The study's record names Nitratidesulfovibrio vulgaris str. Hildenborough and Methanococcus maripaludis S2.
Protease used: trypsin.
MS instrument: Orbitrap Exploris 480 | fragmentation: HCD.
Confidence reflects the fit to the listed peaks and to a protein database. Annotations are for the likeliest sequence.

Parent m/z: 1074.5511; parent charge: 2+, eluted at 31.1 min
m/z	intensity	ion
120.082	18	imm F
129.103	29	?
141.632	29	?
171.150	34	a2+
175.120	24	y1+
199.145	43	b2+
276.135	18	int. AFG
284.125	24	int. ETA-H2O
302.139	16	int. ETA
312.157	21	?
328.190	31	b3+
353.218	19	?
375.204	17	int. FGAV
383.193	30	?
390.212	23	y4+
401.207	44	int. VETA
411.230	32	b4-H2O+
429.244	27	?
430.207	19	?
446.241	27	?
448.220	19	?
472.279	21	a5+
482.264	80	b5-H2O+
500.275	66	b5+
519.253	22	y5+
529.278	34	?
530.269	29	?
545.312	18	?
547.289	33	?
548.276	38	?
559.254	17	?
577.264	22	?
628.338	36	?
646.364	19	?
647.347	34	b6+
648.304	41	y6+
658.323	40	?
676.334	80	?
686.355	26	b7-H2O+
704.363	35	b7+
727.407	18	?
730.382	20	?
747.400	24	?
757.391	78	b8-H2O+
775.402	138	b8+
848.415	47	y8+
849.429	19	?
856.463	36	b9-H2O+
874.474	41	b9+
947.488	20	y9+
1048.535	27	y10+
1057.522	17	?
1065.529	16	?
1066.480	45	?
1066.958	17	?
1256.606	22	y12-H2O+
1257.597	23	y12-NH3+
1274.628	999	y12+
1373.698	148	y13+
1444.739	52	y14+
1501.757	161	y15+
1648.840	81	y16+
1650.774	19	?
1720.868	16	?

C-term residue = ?
Arginine, symbol R.

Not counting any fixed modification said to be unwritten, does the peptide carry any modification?
No reportable modification.

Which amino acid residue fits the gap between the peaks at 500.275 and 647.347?
Observed difference: 147.072. Matching residue: phenylalanine (F). Residue mass: 147.068.

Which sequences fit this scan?
* VVETAFGAVPETVTVEESGAR	99%

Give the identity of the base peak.
The peak at m/z 1274.628 comes from y12+, that is, the last 12 residues (PETVTVEESGAR), charge 1+.

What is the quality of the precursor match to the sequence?
The error is +6.1 ppm, given a calculated m/z of 1074.5446.

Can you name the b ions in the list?
b2, b3, b5, b6, b7, b8 and b9.

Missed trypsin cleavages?
None present.